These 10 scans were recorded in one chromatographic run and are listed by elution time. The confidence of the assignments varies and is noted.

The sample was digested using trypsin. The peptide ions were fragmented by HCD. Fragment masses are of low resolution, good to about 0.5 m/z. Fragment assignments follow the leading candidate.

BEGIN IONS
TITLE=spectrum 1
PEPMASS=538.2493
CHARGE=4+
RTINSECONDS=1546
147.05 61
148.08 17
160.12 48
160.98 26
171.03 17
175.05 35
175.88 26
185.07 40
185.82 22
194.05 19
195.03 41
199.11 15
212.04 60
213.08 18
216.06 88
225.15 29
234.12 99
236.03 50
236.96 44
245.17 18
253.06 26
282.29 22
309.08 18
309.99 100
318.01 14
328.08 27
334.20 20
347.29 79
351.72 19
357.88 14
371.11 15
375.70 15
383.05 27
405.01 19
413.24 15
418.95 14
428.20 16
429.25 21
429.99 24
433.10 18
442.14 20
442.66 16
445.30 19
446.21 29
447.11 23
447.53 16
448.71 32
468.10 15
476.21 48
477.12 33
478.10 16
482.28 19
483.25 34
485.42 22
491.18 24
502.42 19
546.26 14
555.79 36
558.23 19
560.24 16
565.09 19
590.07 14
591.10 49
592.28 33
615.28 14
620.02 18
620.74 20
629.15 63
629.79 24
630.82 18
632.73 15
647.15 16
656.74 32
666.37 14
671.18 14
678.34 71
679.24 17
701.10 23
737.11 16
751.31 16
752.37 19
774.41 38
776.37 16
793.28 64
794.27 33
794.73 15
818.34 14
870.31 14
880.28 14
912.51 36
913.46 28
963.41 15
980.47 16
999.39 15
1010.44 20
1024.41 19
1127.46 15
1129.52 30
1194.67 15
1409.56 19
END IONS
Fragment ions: 147.05 [y1 +K], 234.12 [y2 +S], 347.29 [y3 +L], 476.21 [y4 +E], 591.10 [y5 +D], 678.34 [y6 +S], 793.28 [y7 +N[Deamidated]], 445.30 [b4], 558.23 [b5 +L], 774.41 [b7 +TD], 1127.46 [b10 +HSE], 629.15 [b11++ +E], 428.20 [b4-NH3], 980.47 [b9-H2O], 794.27 [y7 M+1]
Proposed sequence: KTSQLTDHSEETN[Deamidated]SDELSK (secure, 98%)
Share of listed intensity explained: 25%

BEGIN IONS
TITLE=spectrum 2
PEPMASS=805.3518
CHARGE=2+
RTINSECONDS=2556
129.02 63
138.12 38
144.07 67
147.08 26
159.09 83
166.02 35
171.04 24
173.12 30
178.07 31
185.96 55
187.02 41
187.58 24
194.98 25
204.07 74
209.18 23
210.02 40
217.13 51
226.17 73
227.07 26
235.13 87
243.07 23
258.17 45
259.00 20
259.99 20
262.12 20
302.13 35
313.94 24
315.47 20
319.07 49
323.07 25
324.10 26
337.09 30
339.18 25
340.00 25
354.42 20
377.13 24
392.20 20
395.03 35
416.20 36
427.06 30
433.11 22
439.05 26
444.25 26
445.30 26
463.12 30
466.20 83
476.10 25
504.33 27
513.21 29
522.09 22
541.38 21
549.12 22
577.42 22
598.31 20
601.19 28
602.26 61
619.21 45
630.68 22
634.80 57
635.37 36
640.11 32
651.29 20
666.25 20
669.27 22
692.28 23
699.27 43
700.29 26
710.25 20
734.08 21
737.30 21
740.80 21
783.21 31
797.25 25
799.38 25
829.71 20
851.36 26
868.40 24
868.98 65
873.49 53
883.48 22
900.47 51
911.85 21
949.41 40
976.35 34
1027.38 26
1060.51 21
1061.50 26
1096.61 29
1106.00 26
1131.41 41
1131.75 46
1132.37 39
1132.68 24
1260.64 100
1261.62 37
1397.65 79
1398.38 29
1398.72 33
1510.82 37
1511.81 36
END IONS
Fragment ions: 147.08 [y1 +K], 319.07 [y2 +D[Carbamidomethyl]], 466.20 [y3 +F], 666.25 [y5 +TV], 737.30 [y6 +A], 900.47 [y7 +Y], 1060.51 [y8 +C[Carbamidomethyl]], 1131.75 [y9 +A], 634.80 [y10++ +H], 740.80 [y12++ +DP], 710.25 [b6], 873.49 [b7 +Y], 129.02 [y1-H2O], 883.48 [y7-NH3], 324.10 [b3-H2O], 692.28 [b6-H2O], 1027.38 [b9-H2O], 217.13 [a2], 313.94 [a3]
Proposed sequence: EDPHAC[Carbamidomethyl]YATVFD[Carbamidomethyl]K (uncertain, 60%); or EDPHAC[Carbamidomethyl]YATVFDK[Carbamidomethyl] (outside chance, 15%)
Same sequence; the site is what is uncertain.

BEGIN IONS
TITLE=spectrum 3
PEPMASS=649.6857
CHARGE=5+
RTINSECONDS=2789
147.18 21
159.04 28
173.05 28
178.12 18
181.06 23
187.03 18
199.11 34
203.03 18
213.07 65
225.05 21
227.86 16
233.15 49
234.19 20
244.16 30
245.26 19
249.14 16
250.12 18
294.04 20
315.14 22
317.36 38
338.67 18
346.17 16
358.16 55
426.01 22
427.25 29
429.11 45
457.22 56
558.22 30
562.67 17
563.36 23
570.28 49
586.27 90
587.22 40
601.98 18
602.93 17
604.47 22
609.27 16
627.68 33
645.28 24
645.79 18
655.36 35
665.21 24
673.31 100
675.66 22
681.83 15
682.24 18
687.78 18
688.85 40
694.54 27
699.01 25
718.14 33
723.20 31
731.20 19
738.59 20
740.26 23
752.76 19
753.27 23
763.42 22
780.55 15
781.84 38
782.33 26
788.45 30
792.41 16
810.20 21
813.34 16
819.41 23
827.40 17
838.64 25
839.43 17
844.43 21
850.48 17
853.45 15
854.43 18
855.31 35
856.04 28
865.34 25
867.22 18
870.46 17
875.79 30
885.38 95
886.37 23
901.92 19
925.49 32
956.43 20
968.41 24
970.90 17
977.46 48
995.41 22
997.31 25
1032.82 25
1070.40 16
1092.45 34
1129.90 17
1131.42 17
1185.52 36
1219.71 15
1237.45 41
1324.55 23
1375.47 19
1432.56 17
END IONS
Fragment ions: 147.18 [y1 +K], 315.14 [y3 +AP], 827.40 [y7], 358.16 [b3 +RSN], 457.22 [b4 +V], 586.27 [b5 +E], 673.31 [b6 +S], 885.38 [b8 +PD], 956.43 [b9 +A], 977.46 [b25+++], 1324.55 [y11-H2O], 645.28 [a6], 244.16 [y2 or b2], 587.22 [b5 M+1], 886.37 [b8 M+1]
Proposed sequence: RSNVESPDATEEDFTSHIESE[Carbamidomethyl]EMHDAPK (outside chance, 20%); or RSNVESPDATEEDFTSHIESEEM[Carbamidomethyl]HDAPK (outside chance, 15%); or RSNVESPDATEEDFTSH[Carbamidomethyl]IESEEMHDAPK (outside chance, 10%); or RSNVESPDATEEDFTSHIESEEMH[Carbamidomethyl]DAPK (outside chance, 10%)
Same sequence; the site is what is uncertain.

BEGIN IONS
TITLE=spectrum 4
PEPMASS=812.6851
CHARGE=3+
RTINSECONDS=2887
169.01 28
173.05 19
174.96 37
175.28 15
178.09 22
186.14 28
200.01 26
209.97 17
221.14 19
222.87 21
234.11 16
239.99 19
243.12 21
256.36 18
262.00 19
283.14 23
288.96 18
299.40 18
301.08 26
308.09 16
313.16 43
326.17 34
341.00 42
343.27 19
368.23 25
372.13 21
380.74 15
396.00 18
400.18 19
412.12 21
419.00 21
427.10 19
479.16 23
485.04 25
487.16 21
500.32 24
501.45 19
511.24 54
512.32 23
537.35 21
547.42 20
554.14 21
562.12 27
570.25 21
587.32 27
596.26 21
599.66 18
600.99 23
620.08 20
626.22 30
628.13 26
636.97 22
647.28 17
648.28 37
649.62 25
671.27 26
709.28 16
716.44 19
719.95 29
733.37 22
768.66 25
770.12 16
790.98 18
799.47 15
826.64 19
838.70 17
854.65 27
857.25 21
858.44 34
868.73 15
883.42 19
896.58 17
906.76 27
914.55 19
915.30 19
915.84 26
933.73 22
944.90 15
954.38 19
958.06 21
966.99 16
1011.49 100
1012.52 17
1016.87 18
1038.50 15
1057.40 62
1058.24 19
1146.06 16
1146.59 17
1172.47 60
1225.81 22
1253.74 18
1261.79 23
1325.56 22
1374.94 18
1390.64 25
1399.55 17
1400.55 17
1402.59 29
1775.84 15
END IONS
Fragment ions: 174.96 [y1 +R], 343.27 [y3 +PA], 511.24 [y5 +PA], 671.27 [y6 +C[Carbamidomethyl]], 1011.49 [y9 +PAD[Carbamidomethyl]], 570.25 [y10++ +Q], 1775.84 [y15], 173.05 [b2 +DG], 301.08 [b3 +Q], 400.18 [b4 +V], 883.42 [b15++], 326.17 [y3-NH3], 954.38 [b16-H2O++], 1038.50 [b18-H2O++], 372.13 [a4], 512.32 [y5 M+1], 1012.52 [y9 M+1]
Proposed sequence: DGQVTC[Carbamidomethyl]FVETC[Carbamidomethyl]QPAD[Carbamidomethyl]C[Carbamidomethyl]PAPAR (favoured, 70%)

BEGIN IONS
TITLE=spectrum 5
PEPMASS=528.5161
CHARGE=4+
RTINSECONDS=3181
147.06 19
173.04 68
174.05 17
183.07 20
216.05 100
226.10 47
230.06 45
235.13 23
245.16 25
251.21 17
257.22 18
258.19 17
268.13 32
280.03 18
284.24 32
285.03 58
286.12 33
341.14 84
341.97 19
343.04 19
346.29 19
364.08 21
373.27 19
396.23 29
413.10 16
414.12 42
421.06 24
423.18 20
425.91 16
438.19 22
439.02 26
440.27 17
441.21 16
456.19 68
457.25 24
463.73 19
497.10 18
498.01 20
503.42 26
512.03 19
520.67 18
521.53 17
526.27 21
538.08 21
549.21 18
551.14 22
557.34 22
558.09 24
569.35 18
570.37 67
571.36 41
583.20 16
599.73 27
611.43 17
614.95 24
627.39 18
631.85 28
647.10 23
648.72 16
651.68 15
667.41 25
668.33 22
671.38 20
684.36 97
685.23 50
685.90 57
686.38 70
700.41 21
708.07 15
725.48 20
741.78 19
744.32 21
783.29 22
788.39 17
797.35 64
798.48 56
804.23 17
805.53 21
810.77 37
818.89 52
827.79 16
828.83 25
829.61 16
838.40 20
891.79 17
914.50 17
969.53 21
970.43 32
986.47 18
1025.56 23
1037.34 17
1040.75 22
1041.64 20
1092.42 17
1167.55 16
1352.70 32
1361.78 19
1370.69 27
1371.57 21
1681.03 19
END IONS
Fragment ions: 147.06 [y1 +K], 341.14 [y2 +H[Carbamidomethyl]], 456.19 [y3 +D], 569.35 [y4 +L], 285.03 [y4++], 684.36 [y5 +D], 797.35 [y6 +L], 520.67 [y8++ +DK], 891.79 [y14++], 828.83 [b14++], 438.19 [y3-H2O], 183.07 [b2-H2O], 440.27 [b4-H2O], 173.04 [a2], 439.02 [b11+++ or y3-NH3], 457.25 [y3 M+1], 685.23 [y5 M+1]
Proposed sequence: LSQEFHSLEDKLDLDH[Carbamidomethyl]K (uncertain, 50%); or LSQEFHSLEDKLDLD[Carbamidomethyl]HK (outside chance, 20%)
Same sequence; the site is what is uncertain.

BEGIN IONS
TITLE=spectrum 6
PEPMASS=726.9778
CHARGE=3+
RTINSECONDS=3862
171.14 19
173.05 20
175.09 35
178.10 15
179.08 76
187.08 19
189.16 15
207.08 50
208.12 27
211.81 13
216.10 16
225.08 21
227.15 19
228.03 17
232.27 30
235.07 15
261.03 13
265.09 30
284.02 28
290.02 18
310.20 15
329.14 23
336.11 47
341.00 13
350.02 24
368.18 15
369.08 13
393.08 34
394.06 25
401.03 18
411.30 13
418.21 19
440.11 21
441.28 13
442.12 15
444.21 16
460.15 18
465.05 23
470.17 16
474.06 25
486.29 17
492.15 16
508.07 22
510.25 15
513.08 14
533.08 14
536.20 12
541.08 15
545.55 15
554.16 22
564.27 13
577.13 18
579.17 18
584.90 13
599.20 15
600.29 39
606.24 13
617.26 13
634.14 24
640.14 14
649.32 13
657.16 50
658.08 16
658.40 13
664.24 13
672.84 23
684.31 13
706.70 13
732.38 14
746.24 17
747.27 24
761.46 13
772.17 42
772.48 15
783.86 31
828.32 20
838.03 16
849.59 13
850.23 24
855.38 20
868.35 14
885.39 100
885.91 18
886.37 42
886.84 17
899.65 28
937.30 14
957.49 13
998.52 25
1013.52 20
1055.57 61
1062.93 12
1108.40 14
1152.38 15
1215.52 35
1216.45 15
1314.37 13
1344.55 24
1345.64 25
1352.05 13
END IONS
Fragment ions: 175.09 [y1 +R], 232.27 [y2 +G], 440.11 [y4 +AH], 600.29 [y5 +C[Carbamidomethyl]], 657.16 [y6 +G], 329.14 [y6++], 772.17 [y7 +D], 885.39 [y8 +L], 998.52 [y9 +I], 1055.57 [y10 +G], 1215.52 [y11 +C[Carbamidomethyl]], 1344.55 [y12 +E], 672.84 [y12++], 207.08 [b1 +[Carbamyl]-Y], 336.11 [b2 +E], 393.08 [b3 +G], 868.35 [y8-NH3], 617.26 [b5-H2O], 179.08 [a1], 658.08 [y6 M+1], 1216.45 [y11 M+1], 1345.64 [y12 M+1]
Proposed sequence: [Carbamyl]-YEGLEAEEC[Carbamidomethyl]GILDGC[Carbamidomethyl]AHGR (probable, 90%)
Share of listed intensity explained: 37%; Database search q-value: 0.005

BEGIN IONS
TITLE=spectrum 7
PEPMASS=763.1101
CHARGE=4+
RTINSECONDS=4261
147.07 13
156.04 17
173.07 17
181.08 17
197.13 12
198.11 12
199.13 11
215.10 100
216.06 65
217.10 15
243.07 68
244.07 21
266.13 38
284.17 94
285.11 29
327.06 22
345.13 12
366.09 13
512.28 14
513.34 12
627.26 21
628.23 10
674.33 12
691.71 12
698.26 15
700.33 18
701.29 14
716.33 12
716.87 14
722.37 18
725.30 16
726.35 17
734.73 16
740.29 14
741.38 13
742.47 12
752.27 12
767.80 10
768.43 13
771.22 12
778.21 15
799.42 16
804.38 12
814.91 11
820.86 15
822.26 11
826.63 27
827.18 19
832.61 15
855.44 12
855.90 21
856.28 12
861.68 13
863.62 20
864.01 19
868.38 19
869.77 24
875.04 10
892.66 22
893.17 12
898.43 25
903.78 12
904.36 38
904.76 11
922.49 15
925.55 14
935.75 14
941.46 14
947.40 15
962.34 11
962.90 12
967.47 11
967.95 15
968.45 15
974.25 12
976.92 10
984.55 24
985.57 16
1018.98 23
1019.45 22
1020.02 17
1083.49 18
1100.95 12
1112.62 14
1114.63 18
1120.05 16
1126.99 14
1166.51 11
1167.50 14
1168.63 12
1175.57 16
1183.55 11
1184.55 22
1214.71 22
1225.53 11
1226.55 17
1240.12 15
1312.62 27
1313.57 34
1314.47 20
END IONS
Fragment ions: none
Proposed sequence: unknown

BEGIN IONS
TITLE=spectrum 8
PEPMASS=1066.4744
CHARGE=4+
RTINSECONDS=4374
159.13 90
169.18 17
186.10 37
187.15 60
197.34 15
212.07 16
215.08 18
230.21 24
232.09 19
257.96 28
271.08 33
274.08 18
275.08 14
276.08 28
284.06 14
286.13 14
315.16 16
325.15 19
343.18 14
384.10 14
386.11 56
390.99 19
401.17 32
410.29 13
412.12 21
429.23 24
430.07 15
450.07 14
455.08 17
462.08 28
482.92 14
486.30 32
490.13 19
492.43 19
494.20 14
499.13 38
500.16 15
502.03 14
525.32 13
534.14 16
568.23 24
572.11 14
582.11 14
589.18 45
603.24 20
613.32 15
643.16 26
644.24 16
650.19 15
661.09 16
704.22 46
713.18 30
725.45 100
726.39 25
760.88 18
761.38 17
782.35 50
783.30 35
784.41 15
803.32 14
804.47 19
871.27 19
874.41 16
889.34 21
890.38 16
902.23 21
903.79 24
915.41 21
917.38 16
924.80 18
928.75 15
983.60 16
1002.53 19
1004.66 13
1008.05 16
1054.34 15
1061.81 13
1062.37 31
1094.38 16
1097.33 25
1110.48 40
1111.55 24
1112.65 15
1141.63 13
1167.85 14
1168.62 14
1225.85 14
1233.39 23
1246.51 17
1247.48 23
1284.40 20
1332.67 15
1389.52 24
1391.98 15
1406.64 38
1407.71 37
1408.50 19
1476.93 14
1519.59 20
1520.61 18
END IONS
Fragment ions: 429.23 [y4], 589.18 [y5 +C[Carbamidomethyl]], 761.38 [y6 +D[Carbamidomethyl]], 889.34 [y7 +K], 1002.53 [y8 +L], 1246.51 [y10 +DE], 1406.64 [y11 +C[Carbamidomethyl]], 1519.59 [y12 +I], 215.08 [b2 +DV], 401.17 [b3 +W], 725.45 [b6 +KPV], 1110.48 [b9 +PC[Carbamidomethyl]Q], 315.16 [y3-NH3], 1389.52 [y11-NH3], 804.47 [b7-H2O], 187.15 [a2], 412.12 [y4-NH3 or b7++], 159.13 [immonium W], 726.39 [b6 M+1], 1111.55 [b9 M+1], 1407.71 [y11 M+1]
Proposed sequence: DVWKPVPC[Carbamidomethyl]QIC[Carbamidomethyl]VC[Carbamidomethyl]DNGNVLC[Carbamidomethyl]DDVIC[Carbamidomethyl]DELKD[Carbamidomethyl]C[Carbamidomethyl]PNAK (uncertain, 40%); or DVWKPVPC[Carbamidomethyl]QIC[Carbamidomethyl]VC[Carbamidomethyl]DNGNVLC[Carbamidomethyl]DDVIC[Carbamidomethyl]DELKDC[Carbamidomethyl]PNAK[Carbamidomethyl] (outside chance, 20%); or DVWKPVPC[Carbamidomethyl]QIC[Carbamidomethyl]VC[Carbamidomethyl]DNGNVLC[Carbamidomethyl]DDVIC[Carbamidomethyl]DELK[Carbamidomethyl]DC[Carbamidomethyl]PNAK (outside chance, 10%)
Same sequence; the site is what is uncertain.

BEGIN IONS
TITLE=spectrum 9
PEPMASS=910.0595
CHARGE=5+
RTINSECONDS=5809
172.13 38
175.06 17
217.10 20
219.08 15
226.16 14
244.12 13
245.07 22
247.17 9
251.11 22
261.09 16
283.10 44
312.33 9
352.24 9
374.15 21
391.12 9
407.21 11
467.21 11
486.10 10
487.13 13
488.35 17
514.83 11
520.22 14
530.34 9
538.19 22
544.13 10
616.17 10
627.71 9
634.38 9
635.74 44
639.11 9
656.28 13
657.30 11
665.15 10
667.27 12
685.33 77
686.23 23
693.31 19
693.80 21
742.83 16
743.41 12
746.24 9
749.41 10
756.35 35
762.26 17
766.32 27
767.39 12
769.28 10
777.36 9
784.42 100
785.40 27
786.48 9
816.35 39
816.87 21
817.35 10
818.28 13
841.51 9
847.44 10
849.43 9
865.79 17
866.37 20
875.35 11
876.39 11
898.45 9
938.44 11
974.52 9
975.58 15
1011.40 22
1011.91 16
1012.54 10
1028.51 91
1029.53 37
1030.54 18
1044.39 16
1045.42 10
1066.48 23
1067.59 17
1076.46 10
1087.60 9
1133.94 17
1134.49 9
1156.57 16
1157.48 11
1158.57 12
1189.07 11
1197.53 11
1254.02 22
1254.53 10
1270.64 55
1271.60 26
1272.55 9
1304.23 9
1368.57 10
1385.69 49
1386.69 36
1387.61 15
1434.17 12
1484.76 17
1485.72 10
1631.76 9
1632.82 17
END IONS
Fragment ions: 175.06 [y1 +R], 530.34 [y4 +FAH], 818.28 [y6 +C[Carbamidomethyl]Q], 1028.51 [y8 +PI], 514.83 [y8++], 1156.57 [y9 +K], 1270.64 [y10 +N], 635.74 [y10++], 1385.69 [y11 +N[Deamidated]], 693.31 [y11++], 1484.76 [y12 +V], 742.83 [y12++], 1631.76 [y13 +F], 816.35 [y13++], 1197.53 [y19++], 251.11 [b2 +LH], 352.24 [b3 +T], 467.21 [b4 +D], 538.19 [b5 +A], 685.33 [b6 +F], 784.42 [b7 +V], 938.44 [b9 +PG], 1066.48 [b10 +Q], 520.22 [b5-H2O], 667.27 [b6-H2O], 686.23 [b6 M+1], 785.40 [b7 M+1], 1029.53 [y8 M+1], 1067.59 [b10 M+1], 1157.48 [y9 M+1], 1271.60 [y10 M+1], 1386.69 [y11 M+1], 1485.72 [y12 M+1]
Proposed sequence: LHTDAFVPGQPFELQFLVLENEYQVFVN[Deamidated]NKPIC[Carbamidomethyl]QFAHR (favoured, 70%); or LHTDAFVPGQPFELQFLVLENEYQVFVNN[Deamidated]KPIC[Carbamidomethyl]QFAHR (outside chance, 25%)
Same sequence; the site is what is uncertain.

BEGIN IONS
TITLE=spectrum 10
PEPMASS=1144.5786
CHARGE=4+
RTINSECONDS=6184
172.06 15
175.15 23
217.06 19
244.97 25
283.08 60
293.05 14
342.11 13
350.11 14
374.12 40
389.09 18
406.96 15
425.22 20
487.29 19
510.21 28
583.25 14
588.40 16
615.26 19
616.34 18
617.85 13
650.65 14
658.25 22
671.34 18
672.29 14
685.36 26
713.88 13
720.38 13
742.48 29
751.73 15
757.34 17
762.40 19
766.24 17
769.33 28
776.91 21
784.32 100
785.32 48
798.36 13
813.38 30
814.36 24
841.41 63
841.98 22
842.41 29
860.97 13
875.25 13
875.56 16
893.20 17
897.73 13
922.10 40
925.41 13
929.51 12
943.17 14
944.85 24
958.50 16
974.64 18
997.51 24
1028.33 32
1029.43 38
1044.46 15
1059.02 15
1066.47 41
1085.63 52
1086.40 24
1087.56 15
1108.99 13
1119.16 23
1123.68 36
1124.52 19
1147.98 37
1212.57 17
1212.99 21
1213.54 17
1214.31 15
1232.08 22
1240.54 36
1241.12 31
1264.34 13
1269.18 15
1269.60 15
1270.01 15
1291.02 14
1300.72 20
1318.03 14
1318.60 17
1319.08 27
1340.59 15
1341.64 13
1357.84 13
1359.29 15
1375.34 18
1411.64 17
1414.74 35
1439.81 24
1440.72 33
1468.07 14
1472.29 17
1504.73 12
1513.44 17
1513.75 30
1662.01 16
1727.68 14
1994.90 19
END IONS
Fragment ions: 175.15 [y1 +R], 875.56 [y6], 1085.63 [y8 +PI], 1213.54 [y9 +K], 1300.72 [y10 +S], 1414.74 [y11 +N], 1513.75 [y12 +V], 757.34 [y12++], 1147.98 [y18++], 1212.57 [y19++ +E], 1318.60 [y21++ +VL], 685.36 [b6], 784.32 [b7 +V], 1066.47 [b10 +PGQ], 720.38 [b13++ +PFE], 776.91 [b14++ +L], 841.41 [b15++ +Q], 1994.90 [b34++], 1468.07 [b37+++ +FAH[Carbamidomethyl]], 785.32 [b7 M+1]
Proposed sequence: LHTDAFVPGQPFELQFLVLENEYQVFVNSKPIC[Carbamidomethyl]QFAH[Carbamidomethyl]R (outside chance, 35%)